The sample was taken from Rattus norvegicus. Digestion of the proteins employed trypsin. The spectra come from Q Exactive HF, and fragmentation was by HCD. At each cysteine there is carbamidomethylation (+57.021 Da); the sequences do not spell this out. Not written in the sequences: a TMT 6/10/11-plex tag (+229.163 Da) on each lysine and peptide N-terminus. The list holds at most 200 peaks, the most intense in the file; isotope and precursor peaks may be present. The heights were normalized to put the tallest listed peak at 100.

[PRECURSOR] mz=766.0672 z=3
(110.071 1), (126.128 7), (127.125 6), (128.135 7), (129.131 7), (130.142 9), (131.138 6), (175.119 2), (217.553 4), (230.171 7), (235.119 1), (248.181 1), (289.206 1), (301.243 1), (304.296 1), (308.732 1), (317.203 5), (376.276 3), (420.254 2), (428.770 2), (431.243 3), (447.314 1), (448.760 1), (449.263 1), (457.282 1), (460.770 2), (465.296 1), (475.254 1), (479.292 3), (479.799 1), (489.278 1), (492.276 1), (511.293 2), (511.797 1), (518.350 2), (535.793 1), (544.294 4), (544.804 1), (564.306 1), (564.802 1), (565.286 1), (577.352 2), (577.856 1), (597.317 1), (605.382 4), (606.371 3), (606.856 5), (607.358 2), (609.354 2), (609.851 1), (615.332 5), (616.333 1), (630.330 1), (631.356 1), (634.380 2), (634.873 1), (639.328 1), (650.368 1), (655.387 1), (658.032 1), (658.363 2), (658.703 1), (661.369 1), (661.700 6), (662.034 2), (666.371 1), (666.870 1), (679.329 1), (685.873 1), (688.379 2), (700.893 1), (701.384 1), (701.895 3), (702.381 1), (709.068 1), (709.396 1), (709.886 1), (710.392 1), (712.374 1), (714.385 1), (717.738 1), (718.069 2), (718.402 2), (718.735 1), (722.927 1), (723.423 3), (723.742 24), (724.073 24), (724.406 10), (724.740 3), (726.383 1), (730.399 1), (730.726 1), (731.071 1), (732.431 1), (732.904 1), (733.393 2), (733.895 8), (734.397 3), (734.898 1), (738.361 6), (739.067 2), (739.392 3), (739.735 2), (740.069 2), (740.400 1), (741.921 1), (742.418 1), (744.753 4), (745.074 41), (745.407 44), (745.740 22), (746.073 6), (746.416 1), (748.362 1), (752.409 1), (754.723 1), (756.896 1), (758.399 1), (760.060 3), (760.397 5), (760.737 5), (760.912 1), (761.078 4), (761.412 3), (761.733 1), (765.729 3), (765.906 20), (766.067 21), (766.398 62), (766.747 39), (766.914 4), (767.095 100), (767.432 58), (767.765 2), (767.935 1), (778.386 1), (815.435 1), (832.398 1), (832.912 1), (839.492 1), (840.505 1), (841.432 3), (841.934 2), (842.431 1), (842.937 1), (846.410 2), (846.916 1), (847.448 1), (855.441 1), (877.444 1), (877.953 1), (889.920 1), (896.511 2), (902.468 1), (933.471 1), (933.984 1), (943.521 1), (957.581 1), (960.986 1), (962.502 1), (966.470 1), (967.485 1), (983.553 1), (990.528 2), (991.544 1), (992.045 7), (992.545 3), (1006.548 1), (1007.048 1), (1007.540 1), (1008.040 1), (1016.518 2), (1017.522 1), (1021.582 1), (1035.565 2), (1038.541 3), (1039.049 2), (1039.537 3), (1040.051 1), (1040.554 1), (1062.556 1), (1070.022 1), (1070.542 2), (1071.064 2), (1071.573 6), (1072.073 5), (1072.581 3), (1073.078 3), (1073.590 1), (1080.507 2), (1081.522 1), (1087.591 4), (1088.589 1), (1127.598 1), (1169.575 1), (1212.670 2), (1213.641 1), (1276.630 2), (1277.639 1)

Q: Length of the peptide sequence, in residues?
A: A total of 20 residues.

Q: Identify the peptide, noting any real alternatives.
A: SNPSPPSAAMGSSGPHSAAK
Confidence: very high
Close rivals: none close

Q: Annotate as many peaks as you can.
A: 376.276 is y1, 447.314 is y2, 518.350 is y3, 605.382 is y4, 839.492 is y6, 420.254 is y6++, 896.511 is y7, 448.760 is y7++, 983.553 is y8, 492.276 is y8++, 535.793 is y9++, 1127.598 is y10, 564.306 is y10++, 841.432 is y16++, 933.471 is y18++, 317.203 is b1, 431.243 is b2, 615.332 is b4, 712.374 is b5, 1038.541 is b9, 1169.575 is b10, 846.410 is b16++, 889.920 is b17++, 832.912 is y16-NH3++, 597.317 is b4-H2O, 289.206 is a1, 760.060 is p-H2O+++, 760.397 is p-NH3+++, 766.067 is p+++, 110.071 is imm. H, 230.171 is cleaved tag, 126.128 is tag reporter, 127.125 is tag reporter, 128.135 is tag reporter, 129.131 is tag reporter, 130.142 is tag reporter, 131.138 is tag reporter, 449.263 is y7++ isotope, 564.802 is y10++ isotope, 616.333 is b4 isotope, 760.737 is p-NH3+++ isotope, 761.078 is p-NH3+++ 2nd isotope, 761.412 is p-NH3+++ 3rd isotope, 841.934 is y16++ isotope, 842.431 is y16++ 2nd isotope, 842.937 is y16++ 3rd isotope, 846.916 is b16++ isotope, 1039.537 is b9 isotope